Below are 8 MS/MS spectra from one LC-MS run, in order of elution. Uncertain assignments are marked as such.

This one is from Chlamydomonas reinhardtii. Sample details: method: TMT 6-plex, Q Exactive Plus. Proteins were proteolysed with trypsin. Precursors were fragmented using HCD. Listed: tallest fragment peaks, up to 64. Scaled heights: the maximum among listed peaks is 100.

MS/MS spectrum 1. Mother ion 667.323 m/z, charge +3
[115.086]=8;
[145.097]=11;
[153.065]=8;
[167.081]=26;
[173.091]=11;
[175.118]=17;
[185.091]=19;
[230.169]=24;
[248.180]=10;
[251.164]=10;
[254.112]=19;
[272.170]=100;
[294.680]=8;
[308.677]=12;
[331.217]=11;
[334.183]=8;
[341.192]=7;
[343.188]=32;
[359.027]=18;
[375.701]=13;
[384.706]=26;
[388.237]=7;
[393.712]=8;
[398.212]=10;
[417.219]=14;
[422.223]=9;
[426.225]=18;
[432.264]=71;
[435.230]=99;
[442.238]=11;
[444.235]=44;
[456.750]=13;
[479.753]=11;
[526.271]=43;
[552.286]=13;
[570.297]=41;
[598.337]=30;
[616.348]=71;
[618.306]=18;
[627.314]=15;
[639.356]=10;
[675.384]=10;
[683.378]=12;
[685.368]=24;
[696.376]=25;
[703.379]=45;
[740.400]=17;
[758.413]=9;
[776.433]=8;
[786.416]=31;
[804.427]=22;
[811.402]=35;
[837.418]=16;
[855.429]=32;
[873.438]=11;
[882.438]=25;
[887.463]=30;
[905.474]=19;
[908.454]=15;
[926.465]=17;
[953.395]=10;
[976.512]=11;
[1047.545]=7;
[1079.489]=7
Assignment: [+229.1629]-TTPSSTTAADGLGATS[+79.9663]PR, probability 0.95
Ions assigned: TA-CO internal at 145.097 | PS-H2O internal at 167.081 | TA internal at 173.091 | y1 at 175.118 | PS internal at 185.091 | cleaved tag at 230.169 | y2 at 272.170 | b1 at 331.217 | y3-H3PO4 at 341.192 | b2 at 432.264 | y4-H3PO4 at 442.238 | y6-H3PO4 at 570.297 | b4-H2O at 598.337 | b4 at 616.348 | a5 at 675.384 | y7-H3PO4 at 683.378 | b5-H2O at 685.368 | b5 at 703.379 | y8-H3PO4 at 740.400 | a6 at 776.433 | b6-H2O at 786.416 | b6 at 804.427 | y9-H3PO4 at 855.429 | b7-H2O at 887.463 | b7 at 905.474 | y10-H3PO4 at 926.465 | b8 at 976.512 | b9 at 1047.545

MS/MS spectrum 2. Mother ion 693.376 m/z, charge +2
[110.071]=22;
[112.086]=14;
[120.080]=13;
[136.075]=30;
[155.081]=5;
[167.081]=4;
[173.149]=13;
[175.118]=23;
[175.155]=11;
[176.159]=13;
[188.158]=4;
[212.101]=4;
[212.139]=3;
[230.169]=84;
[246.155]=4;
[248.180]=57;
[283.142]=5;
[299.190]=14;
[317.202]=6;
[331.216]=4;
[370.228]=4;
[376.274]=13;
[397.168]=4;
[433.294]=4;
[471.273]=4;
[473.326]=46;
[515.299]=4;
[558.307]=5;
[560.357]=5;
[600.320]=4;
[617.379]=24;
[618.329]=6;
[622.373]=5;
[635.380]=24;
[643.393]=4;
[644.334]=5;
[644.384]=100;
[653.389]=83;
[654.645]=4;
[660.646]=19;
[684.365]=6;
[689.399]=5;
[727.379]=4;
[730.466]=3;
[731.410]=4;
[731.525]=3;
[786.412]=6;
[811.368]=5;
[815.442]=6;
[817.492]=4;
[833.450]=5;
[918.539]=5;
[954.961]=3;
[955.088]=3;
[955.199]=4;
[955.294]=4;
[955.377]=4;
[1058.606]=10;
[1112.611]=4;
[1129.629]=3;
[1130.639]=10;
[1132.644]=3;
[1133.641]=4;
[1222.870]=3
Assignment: [+229.1629]-S[+79.9663]ATSLGSPK[+229.1629], probability 0.98
Ions assigned: cleaved tag at 230.169 | b2-H3PO4 at 370.228 | y1 at 376.274 | b1 at 397.168 | b3-H3PO4 at 471.273 | y2 at 473.326 | b4-H3PO4 at 558.307 | y3 at 560.357 | y4 at 617.379 | p-H3PO4(2+) at 644.384 | p-H2O(2+) at 684.365 | y5 at 730.466 | b7-H3PO4 at 815.442 | y6 at 817.492 | y7 at 918.539

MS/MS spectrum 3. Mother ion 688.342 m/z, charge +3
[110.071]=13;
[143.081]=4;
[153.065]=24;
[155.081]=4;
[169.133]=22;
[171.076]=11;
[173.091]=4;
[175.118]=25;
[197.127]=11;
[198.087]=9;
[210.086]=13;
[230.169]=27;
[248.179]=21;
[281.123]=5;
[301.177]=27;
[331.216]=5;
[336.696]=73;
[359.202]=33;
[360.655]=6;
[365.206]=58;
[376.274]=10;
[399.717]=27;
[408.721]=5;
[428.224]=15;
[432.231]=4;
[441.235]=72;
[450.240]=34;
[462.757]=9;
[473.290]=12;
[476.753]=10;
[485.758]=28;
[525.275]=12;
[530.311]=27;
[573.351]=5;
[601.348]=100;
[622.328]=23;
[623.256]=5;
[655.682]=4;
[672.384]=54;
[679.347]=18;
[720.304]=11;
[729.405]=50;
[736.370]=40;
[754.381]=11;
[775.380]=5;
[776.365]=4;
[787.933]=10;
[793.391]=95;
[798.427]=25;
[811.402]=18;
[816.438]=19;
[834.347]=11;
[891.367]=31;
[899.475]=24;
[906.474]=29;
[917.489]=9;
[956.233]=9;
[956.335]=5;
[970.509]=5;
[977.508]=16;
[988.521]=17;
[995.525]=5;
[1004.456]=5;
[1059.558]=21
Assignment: [+229.1629]-TAAGAAGSTAAIGGGPPS[+79.9663]PSR, probability 0.95
Ions assigned: AA internal at 143.081 | GP internal at 155.081 | TA internal at 173.091 | y1 at 175.118 | cleaved tag at 230.169 | b1 at 331.216 | y3 at 359.202 | y6(2+) at 360.655 | y4-H3PO4 at 428.224 | b3 at 473.290 | y5-H3PO4 at 525.275 | b4 at 530.311 | a5 at 573.351 | b5 at 601.348 | y6-H3PO4 at 622.328 | y5 at 623.256 | p-H3PO4(3+) at 655.682 | b6 at 672.384 | y7-H3PO4 at 679.347 | y6 at 720.304 | b7 at 729.405 | y8-H3PO4 at 736.370 | y9-H3PO4 at 793.391 | b8-H2O at 798.427 | b8 at 816.438 | y8 at 834.347 | y9 at 891.367 | b9-H2O at 899.475 | y10-H3PO4 at 906.474 | b9 at 917.489 | b10-H2O at 970.509 | y11-H3PO4 at 977.508 | b10 at 988.521 | y10 at 1004.456 | b11 at 1059.558

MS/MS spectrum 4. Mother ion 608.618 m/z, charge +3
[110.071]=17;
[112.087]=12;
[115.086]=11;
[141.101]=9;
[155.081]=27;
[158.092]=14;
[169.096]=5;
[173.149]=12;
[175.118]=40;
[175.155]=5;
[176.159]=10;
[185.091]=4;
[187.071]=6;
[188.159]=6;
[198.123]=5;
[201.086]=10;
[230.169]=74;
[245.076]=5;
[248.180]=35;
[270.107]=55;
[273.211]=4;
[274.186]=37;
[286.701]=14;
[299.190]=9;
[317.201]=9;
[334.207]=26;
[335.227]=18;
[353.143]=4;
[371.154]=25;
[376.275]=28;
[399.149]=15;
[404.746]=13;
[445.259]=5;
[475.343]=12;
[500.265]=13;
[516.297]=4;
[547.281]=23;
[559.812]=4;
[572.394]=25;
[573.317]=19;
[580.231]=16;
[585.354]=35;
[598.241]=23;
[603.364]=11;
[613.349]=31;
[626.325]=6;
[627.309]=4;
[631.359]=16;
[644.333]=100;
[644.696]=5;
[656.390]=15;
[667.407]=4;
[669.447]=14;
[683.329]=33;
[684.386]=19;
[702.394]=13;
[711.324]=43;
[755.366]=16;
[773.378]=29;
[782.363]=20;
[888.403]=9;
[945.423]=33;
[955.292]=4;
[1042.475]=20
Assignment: [+229.1629]-SGS[+79.9663]GLAPGDEPSGEVR, probability 0.85; else [+229.1629]-S[+79.9663]GSGLAPGDEPSGEVR, probability 0.10
Localization is not certain.
Ions assigned, taking the likeliest candidate: imm(R-NH3) at 112.087 | AP-CO internal at 141.101 | PG internal at 155.081 | y1-NH3 at 158.092 | AP internal at 169.096 | y1 at 175.118 | PS internal at 185.091 | GE internal at 187.071 | cleaved tag at 230.169 | DE internal at 245.076 | PGD internal at 270.107 | y2 at 274.186 | b1 at 317.201 | EPSG internal at 371.154 | PGDE internal at 399.149 | b4-H3PO4 at 500.265 | y5 at 547.281 | b4-H2O at 580.231 | b4 at 598.241 | b5-H3PO4 at 613.349 | y6-H2O at 626.325 | y6-NH3 at 627.309 | y6 at 644.333 | a5 at 683.329 | b6-H3PO4 at 684.386 | b5 at 711.324 | y7-H2O at 755.366 | y7 at 773.378 | b6 at 782.363 | y8 at 888.403 | y9 at 945.423 | y10 at 1042.475

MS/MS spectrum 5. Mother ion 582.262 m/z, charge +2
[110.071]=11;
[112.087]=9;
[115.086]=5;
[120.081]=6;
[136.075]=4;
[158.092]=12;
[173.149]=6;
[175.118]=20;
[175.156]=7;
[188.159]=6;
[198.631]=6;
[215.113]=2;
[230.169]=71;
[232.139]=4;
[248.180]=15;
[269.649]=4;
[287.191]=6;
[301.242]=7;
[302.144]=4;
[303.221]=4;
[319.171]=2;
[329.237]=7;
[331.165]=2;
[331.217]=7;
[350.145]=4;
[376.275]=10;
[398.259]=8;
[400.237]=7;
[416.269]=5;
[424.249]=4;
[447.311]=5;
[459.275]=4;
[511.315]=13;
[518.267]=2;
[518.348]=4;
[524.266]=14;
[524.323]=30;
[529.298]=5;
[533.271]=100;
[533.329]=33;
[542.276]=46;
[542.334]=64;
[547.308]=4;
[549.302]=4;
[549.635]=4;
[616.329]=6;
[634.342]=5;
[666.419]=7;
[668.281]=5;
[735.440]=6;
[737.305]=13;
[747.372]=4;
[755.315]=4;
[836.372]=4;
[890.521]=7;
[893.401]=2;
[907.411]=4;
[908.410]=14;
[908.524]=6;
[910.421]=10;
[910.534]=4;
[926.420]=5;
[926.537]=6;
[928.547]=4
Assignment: [+229.1629]-VS[+79.9663]MSMSGR, probability 0.50; else [+229.1629]-VSMS[+79.9663]MSGR, probability 0.45
Localization is not certain.
Ions assigned, taking the likeliest candidate: imm(R-NH3) at 112.087 | y1-NH3 at 158.092 | y1 at 175.118 | y2-NH3 at 215.113 | cleaved tag at 230.169 | y2 at 232.139 | a1 at 301.242 | y3-NH3 at 302.144 | y3 at 319.171 | b1 at 329.237 | b2-H3PO4 at 398.259 | b3-H3PO4 at 529.298 | p-H3PO4(2+) at 533.271 | b4-H3PO4 at 616.329 | y6 at 668.281 | y7-H3PO4 at 737.305 | b5-H3PO4 at 747.372

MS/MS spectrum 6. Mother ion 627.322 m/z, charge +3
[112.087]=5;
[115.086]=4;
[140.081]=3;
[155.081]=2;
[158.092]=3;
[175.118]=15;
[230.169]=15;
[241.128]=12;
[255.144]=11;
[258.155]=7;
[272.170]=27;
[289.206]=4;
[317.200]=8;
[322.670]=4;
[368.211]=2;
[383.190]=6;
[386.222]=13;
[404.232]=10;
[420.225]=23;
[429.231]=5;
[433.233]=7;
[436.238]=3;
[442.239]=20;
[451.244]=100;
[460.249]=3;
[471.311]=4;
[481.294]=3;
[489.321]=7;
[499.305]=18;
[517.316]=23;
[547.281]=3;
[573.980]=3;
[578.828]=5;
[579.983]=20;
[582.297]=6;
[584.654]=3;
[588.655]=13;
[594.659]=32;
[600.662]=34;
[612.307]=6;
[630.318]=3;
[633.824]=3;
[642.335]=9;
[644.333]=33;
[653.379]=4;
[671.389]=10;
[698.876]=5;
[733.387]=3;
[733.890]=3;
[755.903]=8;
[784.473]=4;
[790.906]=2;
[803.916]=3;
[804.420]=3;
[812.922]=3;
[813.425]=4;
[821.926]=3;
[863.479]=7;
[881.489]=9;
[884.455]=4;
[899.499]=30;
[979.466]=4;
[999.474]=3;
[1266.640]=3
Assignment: [+229.1629]-SS[+79.9663]LPGIDTRPSTSPR, probability 0.98
Ions assigned: imm(R-NH3) at 112.087 | PG internal at 155.081 | y1-NH3 at 158.092 | y1 at 175.118 | cleaved tag at 230.169 | y2-NH3 at 255.144 | TR internal at 258.155 | y2 at 272.170 | a1 at 289.206 | b1 at 317.200 | y6(2+) at 322.670 | PGID internal at 383.190 | b2-H3PO4 at 386.222 | y4-H2O at 442.239 | y8(2+) at 451.244 | y4 at 460.249 | b3-H3PO4 at 499.305 | y5 at 547.281 | p-H3PO4(3+) at 594.659 | y12-NH3(2+) at 633.824 | y12(2+) at 642.335 | y6 at 644.333 | b5-H3PO4 at 653.379 | y13(2+) at 698.876 | y14-H3PO4(2+) at 733.387 | y14-H3PO4(2+) iso1 at 733.890 | b13-H3PO4(2+) at 755.903 | b7-H3PO4 at 881.489 | y8-NH3 at 884.455 | b7 at 979.466 | y9-NH3 at 999.474 | y12-NH3 at 1266.640

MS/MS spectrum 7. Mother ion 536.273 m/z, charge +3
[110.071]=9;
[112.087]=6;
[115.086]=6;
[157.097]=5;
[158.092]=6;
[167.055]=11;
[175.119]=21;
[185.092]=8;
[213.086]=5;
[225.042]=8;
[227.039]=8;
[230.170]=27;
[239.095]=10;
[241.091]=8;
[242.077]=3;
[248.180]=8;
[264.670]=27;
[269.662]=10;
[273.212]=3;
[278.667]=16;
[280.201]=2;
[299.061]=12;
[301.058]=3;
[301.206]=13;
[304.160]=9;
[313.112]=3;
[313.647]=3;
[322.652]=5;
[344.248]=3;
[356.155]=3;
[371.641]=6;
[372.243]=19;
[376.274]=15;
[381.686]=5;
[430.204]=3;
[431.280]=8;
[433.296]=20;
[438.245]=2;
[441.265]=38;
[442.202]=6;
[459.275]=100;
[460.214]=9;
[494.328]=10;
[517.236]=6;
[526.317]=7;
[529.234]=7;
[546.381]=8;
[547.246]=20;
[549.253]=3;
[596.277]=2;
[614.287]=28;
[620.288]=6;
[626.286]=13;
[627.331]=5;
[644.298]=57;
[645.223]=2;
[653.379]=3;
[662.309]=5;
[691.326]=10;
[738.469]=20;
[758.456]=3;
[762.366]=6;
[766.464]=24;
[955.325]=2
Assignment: [+229.1629]-AASPPLVPSSS[+79.9663]ER, probability 0.60; else [+229.1629]-AASPPLVPSS[+79.9663]SER, probability 0.25; else [+229.1629]-AASPPLVPS[+79.9663]SSER, probability 0.15
Localization is not certain.
Ions assigned, taking the likeliest candidate: imm(R-NH3) at 112.087 | SP-CO internal at 157.097 | y1-NH3 at 158.092 | y1 at 175.119 | SP internal at 185.092 | cleaved tag at 230.170 | a1 at 273.212 | b1 at 301.206 | y2 at 304.160 | y6-H3PO4(2+) at 322.652 | a2 at 344.248 | y6(2+) at 371.641 | b2 at 372.243 | a3 at 431.280 | b3-H2O at 441.265 | b3 at 459.275 | y4-H3PO4 at 460.214 | y9-H2O(2+) at 517.236 | y5-H3PO4 at 547.246 | y6-H3PO4 at 644.298 | y5 at 645.223 | b5 at 653.379 | a6 at 738.469 | b6 at 766.464

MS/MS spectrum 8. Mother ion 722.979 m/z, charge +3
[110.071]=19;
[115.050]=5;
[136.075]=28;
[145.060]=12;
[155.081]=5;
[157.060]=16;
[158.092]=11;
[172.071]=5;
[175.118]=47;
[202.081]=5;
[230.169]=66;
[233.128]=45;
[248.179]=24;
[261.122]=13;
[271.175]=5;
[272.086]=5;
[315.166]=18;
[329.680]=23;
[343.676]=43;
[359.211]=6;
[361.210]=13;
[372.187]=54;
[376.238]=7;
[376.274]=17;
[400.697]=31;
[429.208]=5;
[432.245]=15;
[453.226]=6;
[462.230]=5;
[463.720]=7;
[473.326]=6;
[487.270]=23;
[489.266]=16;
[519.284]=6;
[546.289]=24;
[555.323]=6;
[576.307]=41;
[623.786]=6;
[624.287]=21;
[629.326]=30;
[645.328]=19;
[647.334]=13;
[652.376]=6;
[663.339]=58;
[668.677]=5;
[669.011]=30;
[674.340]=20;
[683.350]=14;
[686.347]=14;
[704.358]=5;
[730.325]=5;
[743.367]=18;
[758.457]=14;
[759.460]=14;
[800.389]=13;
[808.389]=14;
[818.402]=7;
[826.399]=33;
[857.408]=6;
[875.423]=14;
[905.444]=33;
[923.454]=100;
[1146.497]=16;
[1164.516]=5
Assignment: [+229.1629]-MAGGTGGGGSS[+79.9663]DPYSGGSSLR, probability 0.55; else [+229.1629]-MAGGTGGGGS[+79.9663]SDPYSGGSSLR, probability 0.25; else [+229.1629]-MAGGT[+79.9663]GGGGSSDPYSGGSSLR, probability 0.15
Localization is not certain.
Ions assigned, taking the likeliest candidate: GG internal at 115.050 | imm(Y) at 136.075 | GS internal at 145.060 | y1-NH3 at 158.092 | GGG internal at 172.071 | y1 at 175.118 | GGS internal at 202.081 | cleaved tag at 230.169 | PY-CO internal at 233.128 | PY internal at 261.122 | y2-NH3 at 271.175 | b1 at 361.210 | b2 at 432.245 | y9-H2O(2+) at 453.226 | y9(2+) at 462.230 | b3 at 489.266 | y5 at 519.284 | b4 at 546.289 | y6 at 576.307 | b5-H2O at 629.326 | y7-H2O at 645.328 | b5 at 647.334 | y7 at 663.339 | b6-H2O at 686.347 | b6 at 704.358 | b7-H2O at 743.367 | b8-H2O at 800.389 | y8-H2O at 808.389 | b8 at 818.402 | y8 at 826.399 | b9-H2O at 857.408 | b9 at 875.423 | y9-H2O at 905.444 | y9 at 923.454 | b12-H3PO4 at 1146.497